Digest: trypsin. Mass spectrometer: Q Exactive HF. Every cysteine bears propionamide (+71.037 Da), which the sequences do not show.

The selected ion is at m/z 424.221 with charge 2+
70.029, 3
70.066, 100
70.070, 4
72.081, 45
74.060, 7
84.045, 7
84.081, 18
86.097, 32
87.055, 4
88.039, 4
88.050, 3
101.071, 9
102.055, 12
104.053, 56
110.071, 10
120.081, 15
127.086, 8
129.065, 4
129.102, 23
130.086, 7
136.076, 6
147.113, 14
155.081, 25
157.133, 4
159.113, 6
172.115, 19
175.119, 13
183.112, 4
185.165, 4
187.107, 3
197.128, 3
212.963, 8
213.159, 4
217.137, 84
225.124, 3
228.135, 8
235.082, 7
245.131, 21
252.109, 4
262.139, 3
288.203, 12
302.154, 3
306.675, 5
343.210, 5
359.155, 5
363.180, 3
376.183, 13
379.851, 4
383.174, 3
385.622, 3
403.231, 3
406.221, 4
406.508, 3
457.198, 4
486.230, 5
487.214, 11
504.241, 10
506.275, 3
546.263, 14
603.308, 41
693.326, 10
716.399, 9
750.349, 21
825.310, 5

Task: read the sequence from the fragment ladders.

Converting the precursor at m/z 424.221 (2+) to neutral mass gives 846.427 Da.

y-ion series, C-terminus onward, starting at 19.018 (water plus a proton):
y1 147.113: +128.095 = K
y2 262.139: +115.026 = D
y3 376.183: +114.044 = N
y4 504.241: +128.058 = Q
y5 603.308: +99.067 = V
y6 716.399: +113.091 = L/I
The last y ion falls 131.04 short of MH+, which corresponds to M

The peptide that matches is MLVQNDK, with a calculated mass of 846.427 Da. Note that the steps do not separate L from I.

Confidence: very high
Ion assignments: 72.081 [immonium V], 84.045 [immonium Q-NH3], 84.081 [immonium K-NH3], 86.097 [immonium L/I], 87.055 [immonium N], 88.039 [immonium D], 101.071 [immonium Q], 104.053 [immonium M], 129.102 [y1-H2O], 130.086 [y1-NH3], 147.113 [y1], 185.165 [internal-LV-CO], 213.159 [internal-LV], 217.137 [a2], 228.135 [internal-VQ], 245.131 [b2], 262.139 [y2], 302.154 [y5++], 359.155 [y3-NH3], 376.183 [y3], 486.230 [y4-H2O], 487.214 [y4-NH3], 504.241 [y4], 603.308 [y5], 716.399 [y6]